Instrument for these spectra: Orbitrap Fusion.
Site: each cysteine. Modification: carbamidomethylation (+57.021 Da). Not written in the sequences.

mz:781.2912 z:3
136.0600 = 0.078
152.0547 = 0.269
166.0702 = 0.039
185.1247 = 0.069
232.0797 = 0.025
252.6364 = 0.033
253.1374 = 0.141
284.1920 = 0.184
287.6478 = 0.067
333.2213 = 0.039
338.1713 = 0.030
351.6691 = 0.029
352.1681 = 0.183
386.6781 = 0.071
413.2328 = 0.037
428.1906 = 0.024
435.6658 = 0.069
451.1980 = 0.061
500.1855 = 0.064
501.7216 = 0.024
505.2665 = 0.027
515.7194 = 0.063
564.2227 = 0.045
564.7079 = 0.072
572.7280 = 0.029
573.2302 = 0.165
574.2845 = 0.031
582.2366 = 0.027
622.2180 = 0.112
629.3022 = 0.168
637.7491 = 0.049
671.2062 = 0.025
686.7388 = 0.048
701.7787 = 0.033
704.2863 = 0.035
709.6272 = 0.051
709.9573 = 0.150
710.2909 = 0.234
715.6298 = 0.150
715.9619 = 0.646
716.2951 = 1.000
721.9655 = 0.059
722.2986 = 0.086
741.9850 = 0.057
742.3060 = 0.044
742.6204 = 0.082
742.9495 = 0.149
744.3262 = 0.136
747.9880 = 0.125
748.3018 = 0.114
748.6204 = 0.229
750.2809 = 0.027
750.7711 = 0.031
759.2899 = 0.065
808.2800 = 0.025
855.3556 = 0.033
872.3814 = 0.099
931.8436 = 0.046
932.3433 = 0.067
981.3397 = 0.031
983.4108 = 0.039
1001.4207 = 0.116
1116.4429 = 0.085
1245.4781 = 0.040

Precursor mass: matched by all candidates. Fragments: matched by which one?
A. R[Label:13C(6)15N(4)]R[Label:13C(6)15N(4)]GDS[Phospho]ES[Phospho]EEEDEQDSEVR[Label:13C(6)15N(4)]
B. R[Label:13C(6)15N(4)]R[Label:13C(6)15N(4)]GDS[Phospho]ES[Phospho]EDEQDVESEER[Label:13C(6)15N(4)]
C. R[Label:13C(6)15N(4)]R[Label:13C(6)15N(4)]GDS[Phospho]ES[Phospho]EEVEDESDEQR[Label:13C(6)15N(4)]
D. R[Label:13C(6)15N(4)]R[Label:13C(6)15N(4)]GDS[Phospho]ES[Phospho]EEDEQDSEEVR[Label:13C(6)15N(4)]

Choose D, R[Label:13C(6)15N(4)]R[Label:13C(6)15N(4)]GDS[Phospho]ES[Phospho]EEDEQDSEEVR[Label:13C(6)15N(4)].

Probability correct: 0.99
Labelled peaks: 185.1247 (y1) | 284.1920 (y2) | 413.2328 (y3) | 629.3022 (y5) | 744.3262 (y6) | 872.3814 (y7) | 1001.4207 (y8) | 1116.4429 (y9) | 1245.4781 (y10) | 333.2213 (b2) | 505.2665 (b4) | 253.1374 (b4++) | 671.2062 (b10++) | 855.3556 (y7-NH3) | 428.1906 (y7-NH3++) | 983.4108 (y8-H2O) | 574.2845 (b5-H3PO4) | 287.6478 (b5-H3PO4++) | 352.1681 (b6-H3PO4++) | 435.6658 (b7-H3PO4++) | 500.1855 (b8-H3PO4++) | 564.7079 (b9-H3PO4++) | 622.2180 (b10-H3PO4++) | 686.7388 (b11-H3PO4++) | 750.7711 (b12-H3PO4++) | 808.2800 (b13-H3PO4++) | 748.6204 (p-H3PO4+++)